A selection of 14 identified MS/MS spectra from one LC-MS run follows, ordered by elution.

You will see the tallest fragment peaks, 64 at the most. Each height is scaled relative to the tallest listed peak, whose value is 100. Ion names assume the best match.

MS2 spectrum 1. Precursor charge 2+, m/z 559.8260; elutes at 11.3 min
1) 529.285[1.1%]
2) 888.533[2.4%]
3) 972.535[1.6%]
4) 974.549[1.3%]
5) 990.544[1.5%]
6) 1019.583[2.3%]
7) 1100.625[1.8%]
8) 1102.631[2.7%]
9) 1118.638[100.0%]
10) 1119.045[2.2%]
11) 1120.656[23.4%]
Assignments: y8 = 888.53, y9 = 1019.58, b9 = 972.54, parent = 1118.64
Matches:
- VMAADRSLKK: 90%
Modifications: none
Formula: C47H87N15O14S
Intensity explained: 76%
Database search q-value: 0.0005
Order not fixed by the main ion series: A3-K9

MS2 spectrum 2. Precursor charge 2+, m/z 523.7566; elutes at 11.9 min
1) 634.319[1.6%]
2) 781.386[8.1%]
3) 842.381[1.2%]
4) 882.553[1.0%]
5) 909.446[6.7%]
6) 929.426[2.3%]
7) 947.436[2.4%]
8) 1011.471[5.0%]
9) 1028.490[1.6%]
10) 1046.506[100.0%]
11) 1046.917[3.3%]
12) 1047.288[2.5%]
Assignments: y6 = 634.32, y7 = 781.39, y8 = 909.45, b8 = 929.43, parent = 1046.51
Matches:
- HQFSRDASV: 90%
Modifications: none
Formula: C44H67N15O15
Intensity explained: 88%
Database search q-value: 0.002
Order not fixed by the main ion series: S4-S8

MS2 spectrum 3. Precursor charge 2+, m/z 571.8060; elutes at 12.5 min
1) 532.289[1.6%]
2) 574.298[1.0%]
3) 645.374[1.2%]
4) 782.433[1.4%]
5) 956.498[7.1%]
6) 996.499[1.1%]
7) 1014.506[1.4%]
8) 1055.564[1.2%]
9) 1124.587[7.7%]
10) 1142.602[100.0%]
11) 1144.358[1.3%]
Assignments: y4 = 532.29, y5 = 645.37, y6 = 782.43, y8 = 956.50, y9 = 1055.56, b9 = 996.50, parent = 1142.60
Matches:
- SVSSHLFTHK: 90%
Modifications: none
Formula: C51H79N15O15
Intensity explained: 91%
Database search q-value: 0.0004
Order not fixed by the main ion series: F7-H9

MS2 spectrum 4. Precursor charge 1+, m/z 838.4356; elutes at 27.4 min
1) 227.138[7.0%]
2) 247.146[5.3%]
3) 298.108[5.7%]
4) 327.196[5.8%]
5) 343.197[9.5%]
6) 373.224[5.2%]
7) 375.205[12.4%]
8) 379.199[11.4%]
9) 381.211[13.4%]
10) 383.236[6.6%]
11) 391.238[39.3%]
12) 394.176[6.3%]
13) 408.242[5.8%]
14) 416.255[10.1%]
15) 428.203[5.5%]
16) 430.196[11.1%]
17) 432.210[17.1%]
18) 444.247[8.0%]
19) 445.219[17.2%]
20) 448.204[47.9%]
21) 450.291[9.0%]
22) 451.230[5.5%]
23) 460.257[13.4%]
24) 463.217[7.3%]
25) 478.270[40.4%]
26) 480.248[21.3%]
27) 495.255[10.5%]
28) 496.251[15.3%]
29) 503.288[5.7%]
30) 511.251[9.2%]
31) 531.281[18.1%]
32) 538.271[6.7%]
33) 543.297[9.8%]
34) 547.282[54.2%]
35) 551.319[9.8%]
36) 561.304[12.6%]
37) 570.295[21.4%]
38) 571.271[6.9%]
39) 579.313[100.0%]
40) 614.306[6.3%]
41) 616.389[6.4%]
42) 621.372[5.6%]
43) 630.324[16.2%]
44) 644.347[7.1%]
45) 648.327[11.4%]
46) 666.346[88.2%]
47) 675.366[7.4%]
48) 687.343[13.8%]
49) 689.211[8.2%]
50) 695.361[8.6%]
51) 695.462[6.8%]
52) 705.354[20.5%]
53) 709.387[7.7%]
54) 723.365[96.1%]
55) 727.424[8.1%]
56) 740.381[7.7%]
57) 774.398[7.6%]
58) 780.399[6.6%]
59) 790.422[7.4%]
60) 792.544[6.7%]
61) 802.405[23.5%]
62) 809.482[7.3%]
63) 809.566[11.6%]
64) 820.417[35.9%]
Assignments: y5 = 448.20, y6 = 547.28, y7 = 675.37, b3 = 391.24, b4 = 478.27, b5 = 579.31, b6 = 666.35, b7 = 723.37, y5-H2O = 430.20, b4-H2O = 460.26, b5-H2O = 561.30, b6-H2O = 648.33, b7-H2O = 705.35, a5 = 551.32, parent-H2O = 820.42, internal-KVST = 416.26
Matches:
- YKVSTSGP: 99%
Modifications: none
Formula: C37H59N9O13
Intensity explained: 56%
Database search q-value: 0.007
Order not fixed by the main ion series: none

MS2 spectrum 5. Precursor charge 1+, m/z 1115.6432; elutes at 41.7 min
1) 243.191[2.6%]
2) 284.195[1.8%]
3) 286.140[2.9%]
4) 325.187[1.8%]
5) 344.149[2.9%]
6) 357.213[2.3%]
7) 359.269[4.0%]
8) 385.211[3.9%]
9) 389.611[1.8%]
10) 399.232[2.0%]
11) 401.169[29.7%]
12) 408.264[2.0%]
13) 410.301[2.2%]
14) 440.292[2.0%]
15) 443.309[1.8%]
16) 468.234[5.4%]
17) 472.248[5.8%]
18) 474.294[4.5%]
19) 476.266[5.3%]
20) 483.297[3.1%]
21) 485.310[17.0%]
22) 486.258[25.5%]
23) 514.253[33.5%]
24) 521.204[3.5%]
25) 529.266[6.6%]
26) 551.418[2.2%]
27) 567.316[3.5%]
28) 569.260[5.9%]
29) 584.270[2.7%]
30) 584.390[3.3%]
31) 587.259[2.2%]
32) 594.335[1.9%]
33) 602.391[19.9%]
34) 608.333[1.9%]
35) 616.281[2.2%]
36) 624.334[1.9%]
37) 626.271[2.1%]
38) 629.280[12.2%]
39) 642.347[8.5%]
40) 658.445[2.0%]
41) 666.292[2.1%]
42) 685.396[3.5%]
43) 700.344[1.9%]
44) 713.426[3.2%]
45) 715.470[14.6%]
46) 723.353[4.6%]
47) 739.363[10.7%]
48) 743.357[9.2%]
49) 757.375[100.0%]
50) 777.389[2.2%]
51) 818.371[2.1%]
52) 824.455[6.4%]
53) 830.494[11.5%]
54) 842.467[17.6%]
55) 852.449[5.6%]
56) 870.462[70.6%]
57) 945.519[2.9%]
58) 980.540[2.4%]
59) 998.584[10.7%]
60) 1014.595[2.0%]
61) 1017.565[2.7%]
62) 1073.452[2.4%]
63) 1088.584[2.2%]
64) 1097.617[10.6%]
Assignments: y3 = 359.27, y4 = 474.29, y5 = 602.39, y6 = 715.47, y7 = 830.49, y8 = 945.52, b3 = 286.14, b4 = 401.17, b5 = 514.25, b6 = 642.35, b7 = 757.38, b8 = 870.46, b6-H2O = 624.33, b7-H2O = 739.36, b8-H2O = 852.45, b9-H2O = 980.54, a5 = 486.26, a8 = 842.47, parent-H2O = 1097.62, internal-LDD = 344.15, internal-DIK = 357.21, internal-DDIK = 472.25, internal-KDLK = 485.31
Matches:
- GLDDIKDLKV: 99%
Modifications: none
Formula: C49H86N12O17
Intensity explained: 74%
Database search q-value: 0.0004
Order not fixed by the main ion series: G1-L2, K9-V10

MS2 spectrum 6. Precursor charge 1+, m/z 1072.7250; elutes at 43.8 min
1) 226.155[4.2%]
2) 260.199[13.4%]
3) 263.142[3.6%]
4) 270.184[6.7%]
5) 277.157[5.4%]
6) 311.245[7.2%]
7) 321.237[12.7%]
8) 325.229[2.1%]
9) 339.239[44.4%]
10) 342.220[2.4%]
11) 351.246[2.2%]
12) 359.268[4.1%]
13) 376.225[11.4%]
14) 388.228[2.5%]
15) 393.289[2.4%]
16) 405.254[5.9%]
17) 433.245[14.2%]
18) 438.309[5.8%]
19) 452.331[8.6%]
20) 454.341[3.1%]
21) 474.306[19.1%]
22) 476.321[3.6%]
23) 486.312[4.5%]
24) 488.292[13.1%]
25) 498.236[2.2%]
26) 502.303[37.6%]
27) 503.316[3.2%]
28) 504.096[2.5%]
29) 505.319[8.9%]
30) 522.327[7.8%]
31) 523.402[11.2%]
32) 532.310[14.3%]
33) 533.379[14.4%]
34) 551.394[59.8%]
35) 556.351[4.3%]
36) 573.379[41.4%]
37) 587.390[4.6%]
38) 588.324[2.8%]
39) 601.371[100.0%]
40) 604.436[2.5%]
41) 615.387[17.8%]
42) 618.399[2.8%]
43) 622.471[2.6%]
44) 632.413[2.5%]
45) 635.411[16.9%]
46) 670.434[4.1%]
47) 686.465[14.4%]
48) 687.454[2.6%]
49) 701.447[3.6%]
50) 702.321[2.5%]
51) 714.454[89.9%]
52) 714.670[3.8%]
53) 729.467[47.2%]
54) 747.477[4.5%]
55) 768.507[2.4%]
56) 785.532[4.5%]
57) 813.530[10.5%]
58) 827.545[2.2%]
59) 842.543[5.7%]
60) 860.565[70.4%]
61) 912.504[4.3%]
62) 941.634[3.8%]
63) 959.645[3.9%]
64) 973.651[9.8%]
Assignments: y2 = 260.20, y3 = 359.27, y4 = 522.33, y5 = 635.41, y7 = 860.57, y8 = 973.65, b4 = 438.31, b5 = 551.39, b6 = 714.45, b7 = 813.53, b8 = 941.63, y5-NH3 = 618.40, b5-H2O = 533.38, a5 = 523.40, a6 = 686.47, a7 = 785.53, internal-LPK = 339.24, internal-LYV = 376.23, internal-KLY = 405.25, internal-LPKL = 452.33, internal-PKLY = 502.30, internal-PKLYV = 601.37, internal-PKLYVK = 729.47
Matches:
- VLPKLYVKL: 99%
Modifications: none
Formula: C54H93N11O11
Intensity explained: 70%
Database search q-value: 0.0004
Order not fixed by the main ion series: P3-K4

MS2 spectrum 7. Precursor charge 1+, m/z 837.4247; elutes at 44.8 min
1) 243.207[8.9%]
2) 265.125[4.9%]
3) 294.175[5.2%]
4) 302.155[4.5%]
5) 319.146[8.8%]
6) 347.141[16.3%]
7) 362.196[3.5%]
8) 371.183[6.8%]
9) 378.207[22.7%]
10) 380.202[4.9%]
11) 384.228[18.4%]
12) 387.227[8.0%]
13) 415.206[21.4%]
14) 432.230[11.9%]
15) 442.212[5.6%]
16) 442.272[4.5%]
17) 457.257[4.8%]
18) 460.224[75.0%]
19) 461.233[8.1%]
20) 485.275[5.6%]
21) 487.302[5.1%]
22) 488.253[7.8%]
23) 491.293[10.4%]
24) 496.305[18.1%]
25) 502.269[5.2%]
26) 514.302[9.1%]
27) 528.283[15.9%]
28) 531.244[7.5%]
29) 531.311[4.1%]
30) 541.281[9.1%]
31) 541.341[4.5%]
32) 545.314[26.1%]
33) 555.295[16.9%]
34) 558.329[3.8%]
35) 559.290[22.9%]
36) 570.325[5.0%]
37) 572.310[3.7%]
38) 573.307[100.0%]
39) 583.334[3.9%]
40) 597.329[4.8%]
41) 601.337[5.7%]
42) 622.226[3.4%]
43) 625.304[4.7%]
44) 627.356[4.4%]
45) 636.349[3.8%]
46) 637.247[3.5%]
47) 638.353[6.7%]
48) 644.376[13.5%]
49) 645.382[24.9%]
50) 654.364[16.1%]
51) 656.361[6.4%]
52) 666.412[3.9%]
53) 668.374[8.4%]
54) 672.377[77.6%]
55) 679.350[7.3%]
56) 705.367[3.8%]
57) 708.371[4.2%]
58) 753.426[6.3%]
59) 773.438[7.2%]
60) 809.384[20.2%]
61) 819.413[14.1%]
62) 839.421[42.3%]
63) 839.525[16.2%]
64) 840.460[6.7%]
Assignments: y2 = 265.13, y3 = 378.21, y4 = 491.29, y6 = 679.35, b4 = 347.14, b5 = 460.22, b6 = 573.31, b7 = 672.38, y5-CH4SO = 558.33, b5-H2O = 442.21, b6-H2O = 555.30, b7-H2O = 654.36, a4 = 319.15, a5 = 432.23, a6 = 545.31, a7 = 644.38, parent-H2O = 819.41, internal-GMI = 302.16, b5 M+1 = 461.23
Matches:
- ASGMILVM(ox): 98%
Modifications: oxidation on M8
Formula: C35H64N8O11S2
Intensity explained: 53%
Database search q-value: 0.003
Order not fixed by the main ion series: A1-S2, G3-M4

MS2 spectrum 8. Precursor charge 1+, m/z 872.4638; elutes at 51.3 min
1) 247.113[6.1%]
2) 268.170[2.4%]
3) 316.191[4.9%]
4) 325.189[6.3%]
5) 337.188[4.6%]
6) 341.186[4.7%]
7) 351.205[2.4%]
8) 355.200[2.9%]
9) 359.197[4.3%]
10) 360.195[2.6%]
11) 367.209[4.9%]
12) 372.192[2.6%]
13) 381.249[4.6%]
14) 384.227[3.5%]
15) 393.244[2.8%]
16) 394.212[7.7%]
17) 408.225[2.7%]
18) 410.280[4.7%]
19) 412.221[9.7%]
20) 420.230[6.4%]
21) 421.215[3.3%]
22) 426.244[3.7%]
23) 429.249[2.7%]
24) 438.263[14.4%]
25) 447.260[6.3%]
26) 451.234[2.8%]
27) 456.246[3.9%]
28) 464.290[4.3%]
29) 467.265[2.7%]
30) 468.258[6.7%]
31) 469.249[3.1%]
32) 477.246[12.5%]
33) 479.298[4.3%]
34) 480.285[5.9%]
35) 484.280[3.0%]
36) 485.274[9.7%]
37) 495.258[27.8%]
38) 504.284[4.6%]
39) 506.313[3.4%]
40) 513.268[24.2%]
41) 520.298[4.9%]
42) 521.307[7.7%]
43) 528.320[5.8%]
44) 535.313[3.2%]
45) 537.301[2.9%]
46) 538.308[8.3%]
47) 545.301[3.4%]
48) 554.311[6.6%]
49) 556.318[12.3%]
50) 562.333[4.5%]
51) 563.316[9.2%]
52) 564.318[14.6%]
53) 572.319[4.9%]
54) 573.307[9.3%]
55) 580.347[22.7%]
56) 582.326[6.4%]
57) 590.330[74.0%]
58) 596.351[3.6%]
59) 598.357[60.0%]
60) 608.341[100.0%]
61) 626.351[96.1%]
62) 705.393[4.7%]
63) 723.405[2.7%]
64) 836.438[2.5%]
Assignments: y2 = 247.11, y3 = 360.20, b3 = 268.17, b4 = 325.19, b5 = 412.22, b6 = 513.27, b7 = 626.35, b8 = 723.41, b5-H2O = 394.21, b6-H2O = 495.26, b7-H2O = 608.34, b8-H2O = 705.39, a5 = 384.23, a6 = 485.27, a7 = 598.36, internal-PLGS = 355.20, internal-LGST = 359.20, internal-PLGST = 456.25
Matches:
- GPLGSTIPM: 99%
Modifications: none
Formula: C38H65N9O12S
Intensity explained: 53%
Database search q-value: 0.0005
Order not fixed by the main ion series: G1-L3

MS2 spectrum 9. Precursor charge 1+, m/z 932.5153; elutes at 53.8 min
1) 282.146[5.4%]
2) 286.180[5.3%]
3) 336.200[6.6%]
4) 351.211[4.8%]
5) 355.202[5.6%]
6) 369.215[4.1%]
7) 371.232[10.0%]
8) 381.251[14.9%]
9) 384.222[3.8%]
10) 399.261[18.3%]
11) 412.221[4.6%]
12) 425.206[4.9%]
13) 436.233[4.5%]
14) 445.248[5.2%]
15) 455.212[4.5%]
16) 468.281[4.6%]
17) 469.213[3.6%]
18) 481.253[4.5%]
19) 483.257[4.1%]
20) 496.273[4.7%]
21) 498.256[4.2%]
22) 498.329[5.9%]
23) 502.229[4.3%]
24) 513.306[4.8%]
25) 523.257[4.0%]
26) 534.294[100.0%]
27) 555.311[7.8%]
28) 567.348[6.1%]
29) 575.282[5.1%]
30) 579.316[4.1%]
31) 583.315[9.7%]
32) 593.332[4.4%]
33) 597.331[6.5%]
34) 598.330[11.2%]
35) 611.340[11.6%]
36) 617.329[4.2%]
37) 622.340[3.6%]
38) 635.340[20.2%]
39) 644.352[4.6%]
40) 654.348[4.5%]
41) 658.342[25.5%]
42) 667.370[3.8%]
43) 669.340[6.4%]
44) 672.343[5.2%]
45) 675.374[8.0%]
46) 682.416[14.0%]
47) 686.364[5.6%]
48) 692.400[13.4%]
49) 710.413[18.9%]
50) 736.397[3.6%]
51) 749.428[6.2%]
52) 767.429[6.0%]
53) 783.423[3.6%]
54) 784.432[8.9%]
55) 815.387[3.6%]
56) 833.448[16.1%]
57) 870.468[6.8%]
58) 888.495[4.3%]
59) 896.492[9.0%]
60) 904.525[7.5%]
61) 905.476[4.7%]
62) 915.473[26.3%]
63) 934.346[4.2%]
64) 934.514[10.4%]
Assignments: y3 = 336.20, y5 = 534.29, y6 = 635.34, y7 = 736.40, y8 = 833.45, b5 = 496.27, b6 = 597.33, b7 = 710.41, b8 = 767.43, y6-H2O = 617.33, b6-H2O = 579.32, b7-H2O = 692.40, b8-H2O = 749.43, a5 = 468.28, a7 = 682.42, parent-NH3 = 915.47, internal-PTLG = 369.22, internal-PTTPT = 498.26, internal-PTTPTL = 611.34
Matches:
- VPTTPTLGF: 99%
Modifications: none
Formula: C44H69N9O13
Intensity explained: 48%
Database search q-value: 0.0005
Order not fixed by the main ion series: none

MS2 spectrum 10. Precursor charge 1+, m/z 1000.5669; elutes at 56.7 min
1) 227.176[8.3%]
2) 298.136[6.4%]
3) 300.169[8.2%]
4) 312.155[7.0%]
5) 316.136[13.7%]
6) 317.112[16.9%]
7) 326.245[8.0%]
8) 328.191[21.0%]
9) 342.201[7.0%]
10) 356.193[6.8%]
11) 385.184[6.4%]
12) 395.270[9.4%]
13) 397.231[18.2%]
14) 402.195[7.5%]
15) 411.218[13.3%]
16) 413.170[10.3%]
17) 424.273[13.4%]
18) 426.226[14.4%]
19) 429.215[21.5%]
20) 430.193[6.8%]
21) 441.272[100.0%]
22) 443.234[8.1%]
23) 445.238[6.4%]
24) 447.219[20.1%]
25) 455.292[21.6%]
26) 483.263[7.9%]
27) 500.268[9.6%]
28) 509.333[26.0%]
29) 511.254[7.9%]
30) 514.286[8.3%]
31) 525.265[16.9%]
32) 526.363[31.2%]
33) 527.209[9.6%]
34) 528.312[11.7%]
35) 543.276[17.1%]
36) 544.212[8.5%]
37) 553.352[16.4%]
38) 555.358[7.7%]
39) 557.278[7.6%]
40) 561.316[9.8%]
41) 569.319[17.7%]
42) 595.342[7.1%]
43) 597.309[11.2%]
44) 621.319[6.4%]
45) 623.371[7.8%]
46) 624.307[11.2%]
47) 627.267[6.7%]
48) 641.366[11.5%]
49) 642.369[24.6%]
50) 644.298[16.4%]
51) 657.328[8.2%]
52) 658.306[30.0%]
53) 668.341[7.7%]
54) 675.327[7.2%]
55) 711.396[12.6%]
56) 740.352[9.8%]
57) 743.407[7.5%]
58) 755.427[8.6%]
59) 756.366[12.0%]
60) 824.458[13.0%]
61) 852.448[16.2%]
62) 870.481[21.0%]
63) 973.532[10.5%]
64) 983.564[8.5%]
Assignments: y4 = 447.22, y6 = 675.33, b2 = 227.18, b3 = 326.25, b4 = 441.27, b7 = 755.43, y4-H2O = 429.22, y4-NH3 = 430.19, y5-NH3 = 543.28, y6-H2O = 657.33, y6-NH3 = 658.31, y7-H2O = 756.37, b6-H2O = 623.37, b8-NH3 = 852.45, parent-NH3 = 983.56, internal-LVD = 328.19
Matches:
- ILVDISNNL: 99%
Modifications: none
Formula: C44H77N11O15
Intensity explained: 35%
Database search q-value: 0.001
Order not fixed by the main ion series: S6-N7, N8-L9

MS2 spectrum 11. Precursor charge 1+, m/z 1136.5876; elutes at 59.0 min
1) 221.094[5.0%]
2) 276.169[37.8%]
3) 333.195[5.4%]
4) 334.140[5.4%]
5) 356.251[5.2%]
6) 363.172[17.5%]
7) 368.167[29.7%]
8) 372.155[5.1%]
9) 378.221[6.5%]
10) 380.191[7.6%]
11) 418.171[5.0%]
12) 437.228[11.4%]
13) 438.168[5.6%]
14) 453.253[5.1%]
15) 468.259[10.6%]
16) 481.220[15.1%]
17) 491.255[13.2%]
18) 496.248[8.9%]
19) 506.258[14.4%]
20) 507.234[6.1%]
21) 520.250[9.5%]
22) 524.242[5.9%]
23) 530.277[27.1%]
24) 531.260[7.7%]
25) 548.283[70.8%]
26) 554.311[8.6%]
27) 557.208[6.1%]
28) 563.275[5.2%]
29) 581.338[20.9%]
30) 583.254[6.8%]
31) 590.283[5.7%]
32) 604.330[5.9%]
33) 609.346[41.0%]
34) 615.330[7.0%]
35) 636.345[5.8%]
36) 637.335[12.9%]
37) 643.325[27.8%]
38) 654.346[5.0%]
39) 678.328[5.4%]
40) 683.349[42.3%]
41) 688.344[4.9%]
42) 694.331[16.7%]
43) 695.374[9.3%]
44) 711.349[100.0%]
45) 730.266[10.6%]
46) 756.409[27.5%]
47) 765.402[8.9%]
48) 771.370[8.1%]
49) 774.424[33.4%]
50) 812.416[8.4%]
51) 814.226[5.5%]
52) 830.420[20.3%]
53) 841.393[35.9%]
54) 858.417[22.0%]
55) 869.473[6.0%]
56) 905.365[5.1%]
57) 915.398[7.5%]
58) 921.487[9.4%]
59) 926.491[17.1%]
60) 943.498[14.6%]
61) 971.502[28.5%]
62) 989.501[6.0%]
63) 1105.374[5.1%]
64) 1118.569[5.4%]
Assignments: y6 = 774.42, y7 = 921.49, b3 = 363.17, b4 = 491.26, b5 = 548.28, b6 = 711.35, b7 = 858.42, b8 = 971.50, b5-H2O = 530.28, b5-NH3 = 531.26, b6-NH3 = 694.33, b7-NH3 = 841.39, a6 = 683.35, a7 = 830.42, a8 = 943.50, parent-H2O = 1118.57, internal-GY = 221.09, internal-FK = 276.17, internal-FKG = 333.20, internal-GYF = 368.17
Matches:
- SQFKGYFIF: 99%
Modifications: none
Formula: C58H77N11O13
Intensity explained: 56%
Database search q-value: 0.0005
Order not fixed by the main ion series: S1-Q2

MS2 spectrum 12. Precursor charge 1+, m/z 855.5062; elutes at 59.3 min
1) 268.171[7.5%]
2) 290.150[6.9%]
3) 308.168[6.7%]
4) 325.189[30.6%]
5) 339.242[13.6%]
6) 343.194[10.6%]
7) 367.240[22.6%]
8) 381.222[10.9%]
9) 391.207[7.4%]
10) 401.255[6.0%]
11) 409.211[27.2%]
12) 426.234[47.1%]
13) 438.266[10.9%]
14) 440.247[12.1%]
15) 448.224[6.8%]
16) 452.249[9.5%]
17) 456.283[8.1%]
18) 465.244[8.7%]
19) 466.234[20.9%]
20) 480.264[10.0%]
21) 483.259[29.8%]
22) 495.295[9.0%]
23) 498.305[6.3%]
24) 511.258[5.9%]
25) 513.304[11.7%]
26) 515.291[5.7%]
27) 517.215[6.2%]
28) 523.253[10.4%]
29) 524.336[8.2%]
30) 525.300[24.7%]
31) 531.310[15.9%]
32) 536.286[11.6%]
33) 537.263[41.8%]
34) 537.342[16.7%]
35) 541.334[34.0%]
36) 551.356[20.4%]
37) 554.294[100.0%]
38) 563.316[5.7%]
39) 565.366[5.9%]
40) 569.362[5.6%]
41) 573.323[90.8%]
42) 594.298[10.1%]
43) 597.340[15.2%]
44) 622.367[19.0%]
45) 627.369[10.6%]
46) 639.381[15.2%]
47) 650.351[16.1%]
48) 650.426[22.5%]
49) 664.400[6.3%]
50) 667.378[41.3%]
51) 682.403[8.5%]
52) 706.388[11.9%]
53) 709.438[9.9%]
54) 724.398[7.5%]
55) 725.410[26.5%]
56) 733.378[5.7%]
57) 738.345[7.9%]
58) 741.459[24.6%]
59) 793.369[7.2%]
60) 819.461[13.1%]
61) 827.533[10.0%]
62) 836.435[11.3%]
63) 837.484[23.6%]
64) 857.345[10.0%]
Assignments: y6 = 531.31, y8 = 741.46, b3 = 325.19, b4 = 426.23, b5 = 483.26, b6 = 554.29, b7 = 667.38, b8 = 724.40, y6-H2O = 513.30, b4-NH3 = 409.21, b5-H2O = 465.24, b5-NH3 = 466.23, b6-H2O = 536.29, b6-NH3 = 537.26, b7-NH3 = 650.35, b8-H2O = 706.39, a7 = 639.38, parent-H2O = 837.48, internal-LTGA = 343.19, internal-PLTGA = 440.25
Matches:
- NPLTGALGL: 99%
Modifications: none
Formula: C38H66N10O12
Intensity explained: 47%
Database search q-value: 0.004
Order not fixed by the main ion series: P2-L3

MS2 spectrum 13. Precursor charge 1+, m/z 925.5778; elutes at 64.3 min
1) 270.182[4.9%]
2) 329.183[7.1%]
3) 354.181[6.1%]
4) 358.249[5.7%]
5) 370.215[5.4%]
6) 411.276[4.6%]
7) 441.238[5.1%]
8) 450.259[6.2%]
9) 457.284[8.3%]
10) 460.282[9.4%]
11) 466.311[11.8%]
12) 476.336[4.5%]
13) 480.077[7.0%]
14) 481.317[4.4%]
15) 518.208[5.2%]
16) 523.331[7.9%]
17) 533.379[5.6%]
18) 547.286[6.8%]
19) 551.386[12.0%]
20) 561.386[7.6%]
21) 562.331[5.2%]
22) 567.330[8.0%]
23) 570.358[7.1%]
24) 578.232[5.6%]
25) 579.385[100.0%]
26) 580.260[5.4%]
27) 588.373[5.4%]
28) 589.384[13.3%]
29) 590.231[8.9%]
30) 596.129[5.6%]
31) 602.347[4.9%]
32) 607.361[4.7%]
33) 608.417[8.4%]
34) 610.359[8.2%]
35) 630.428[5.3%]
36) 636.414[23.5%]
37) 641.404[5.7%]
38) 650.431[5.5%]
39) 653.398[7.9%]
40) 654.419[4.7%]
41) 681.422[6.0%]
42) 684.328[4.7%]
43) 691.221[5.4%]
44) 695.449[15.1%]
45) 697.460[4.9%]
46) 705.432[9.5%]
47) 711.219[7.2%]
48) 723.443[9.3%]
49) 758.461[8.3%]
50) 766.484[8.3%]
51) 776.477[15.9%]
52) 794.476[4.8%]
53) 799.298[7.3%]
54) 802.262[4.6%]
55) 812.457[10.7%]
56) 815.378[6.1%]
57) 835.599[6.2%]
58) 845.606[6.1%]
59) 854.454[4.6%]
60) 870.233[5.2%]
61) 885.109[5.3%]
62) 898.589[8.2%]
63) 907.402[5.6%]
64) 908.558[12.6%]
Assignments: y5 = 460.28, y6 = 588.37, b4 = 466.31, b5 = 579.39, b6 = 636.41, b7 = 723.44, b8 = 794.48, y4-H2O = 329.18, y6-H2O = 570.36, b5-H2O = 561.39, b7-H2O = 705.43, b8-H2O = 776.48, a5 = 551.39, a6 = 608.42, a7 = 695.45, a8 = 766.48, parent-NH3 = 908.56
Matches:
- (pyro)-QLLKIGSAI: 99%
Modifications: cyclisation to pyroglutamate on the N-terminus
Formula: C43H76N10O12
Intensity explained: 48%
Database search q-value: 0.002
Order not fixed by the main ion series: Q1-L3

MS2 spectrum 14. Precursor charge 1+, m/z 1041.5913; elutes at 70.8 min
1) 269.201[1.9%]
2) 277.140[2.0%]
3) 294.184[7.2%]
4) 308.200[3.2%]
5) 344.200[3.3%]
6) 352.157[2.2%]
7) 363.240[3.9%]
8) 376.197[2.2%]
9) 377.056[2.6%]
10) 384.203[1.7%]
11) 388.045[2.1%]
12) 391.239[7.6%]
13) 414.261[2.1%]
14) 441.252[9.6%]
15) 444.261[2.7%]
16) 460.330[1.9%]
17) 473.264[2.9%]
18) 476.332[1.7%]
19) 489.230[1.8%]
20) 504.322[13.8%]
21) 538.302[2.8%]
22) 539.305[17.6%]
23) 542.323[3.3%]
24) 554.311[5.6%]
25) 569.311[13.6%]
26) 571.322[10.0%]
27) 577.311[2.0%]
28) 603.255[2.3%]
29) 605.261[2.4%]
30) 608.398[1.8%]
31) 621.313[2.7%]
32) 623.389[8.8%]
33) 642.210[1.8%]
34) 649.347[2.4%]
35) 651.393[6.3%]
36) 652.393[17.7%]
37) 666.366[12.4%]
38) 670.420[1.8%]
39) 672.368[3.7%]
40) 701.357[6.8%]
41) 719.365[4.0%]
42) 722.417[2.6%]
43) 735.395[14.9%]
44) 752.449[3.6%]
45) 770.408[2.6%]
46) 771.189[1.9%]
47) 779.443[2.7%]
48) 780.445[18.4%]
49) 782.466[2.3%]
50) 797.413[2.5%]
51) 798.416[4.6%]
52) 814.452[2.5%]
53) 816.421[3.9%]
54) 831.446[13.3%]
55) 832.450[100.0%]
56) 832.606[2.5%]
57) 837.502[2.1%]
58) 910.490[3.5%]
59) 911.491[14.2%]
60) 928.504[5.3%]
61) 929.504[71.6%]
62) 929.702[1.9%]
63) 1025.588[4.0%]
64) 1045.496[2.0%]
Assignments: y7 = 831.45, y8 = 928.50, b3 = 308.20, b5 = 504.32, b6 = 651.39, b7 = 779.44, b8 = 910.49, y8-NH3 = 911.49, a5 = 476.33, a6 = 623.39
Matches:
- LPPPVFQML: 90%
Modifications: none
Formula: C51H80N10O11S
Intensity explained: 15%
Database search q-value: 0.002
Order not fixed by the main ion series: P4-V5

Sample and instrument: Sample species: Homo sapiens. Sample conditions: material: pancreatic islets; clinical group: non-diabetic donor; treatment: none (untreated); extract: HLA class I-bound peptides (W6/32 immunoprecipitation). Digestion enzyme: none used. Recorded on timsTOF SCP.